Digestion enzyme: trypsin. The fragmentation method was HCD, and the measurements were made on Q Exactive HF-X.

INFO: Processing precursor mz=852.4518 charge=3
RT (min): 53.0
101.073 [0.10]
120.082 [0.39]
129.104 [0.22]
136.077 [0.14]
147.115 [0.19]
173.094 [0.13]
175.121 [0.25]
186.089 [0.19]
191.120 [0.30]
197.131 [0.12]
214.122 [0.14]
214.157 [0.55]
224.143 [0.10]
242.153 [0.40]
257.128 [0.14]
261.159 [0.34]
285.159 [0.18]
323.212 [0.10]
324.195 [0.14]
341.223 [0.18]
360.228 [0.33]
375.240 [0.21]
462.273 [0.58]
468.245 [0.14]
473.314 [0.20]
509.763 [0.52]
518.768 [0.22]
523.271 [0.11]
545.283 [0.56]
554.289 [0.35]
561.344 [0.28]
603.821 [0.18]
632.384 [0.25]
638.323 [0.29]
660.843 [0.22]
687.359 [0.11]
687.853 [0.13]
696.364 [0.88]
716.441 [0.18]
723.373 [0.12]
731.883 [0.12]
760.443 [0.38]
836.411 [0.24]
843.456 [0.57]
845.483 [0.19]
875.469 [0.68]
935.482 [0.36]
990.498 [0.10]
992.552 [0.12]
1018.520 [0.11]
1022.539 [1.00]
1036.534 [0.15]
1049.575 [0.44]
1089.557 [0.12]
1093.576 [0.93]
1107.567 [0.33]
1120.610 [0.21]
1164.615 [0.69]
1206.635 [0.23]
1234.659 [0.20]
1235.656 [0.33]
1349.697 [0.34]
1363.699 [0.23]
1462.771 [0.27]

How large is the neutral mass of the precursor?
A neutral mass of 2554.334 Da follows from (m/z − 1.00728) × 3.

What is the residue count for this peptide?
Its length is 26 residues.

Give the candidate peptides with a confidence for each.
* ATGGVHNAQVTAVNAAAFDQAVSSLR, probability 99%

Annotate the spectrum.
* 101.073 = imm Q
* 120.082 = imm F
* 173.094 = b2
* 175.121 = y1
* 186.089 = internal-NA
* 214.122 = internal-VN
* 257.128 = internal-NAA
* 285.159 = internal-AVN
* 375.240 = y3
* 462.273 = y4
* 468.245 = b10(2+)
* 509.763 = b11-18(2+)
* 518.768 = b11(2+)
* 523.271 = b6
* 545.283 = b12-18(2+)
* 554.289 = b12(2+)
* 561.344 = y5
* 603.821 = b13(2+)
* 632.384 = y6
* 660.843 = b14(2+)
* 687.359 = b15-18(2+)
* 687.853 = b15-17(2+)
* 696.364 = b15(2+)
* 723.373 = b16-17(2+)
* 731.883 = b16(2+)
* 760.443 = y7
* 836.411 = b9
* 875.469 = y8
* 935.482 = b10
* 1018.520 = b11-18
* 1022.539 = y9
* 1036.534 = b11
* 1089.557 = b12-18
* 1093.576 = y10
* 1107.567 = b12
* 1164.615 = y11
* 1206.635 = b13
* 1235.656 = y12
* 1349.697 = y13
* 1462.771 = b16

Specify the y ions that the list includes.
y1, y3, y4, y5, y6, y7, y8, y9, y10, y11, y12 and y13.

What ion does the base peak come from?
The peak at m/z 1022.539 belongs to y9, i.e. the last 9 residues (FDQAVSSLR), charge 1+.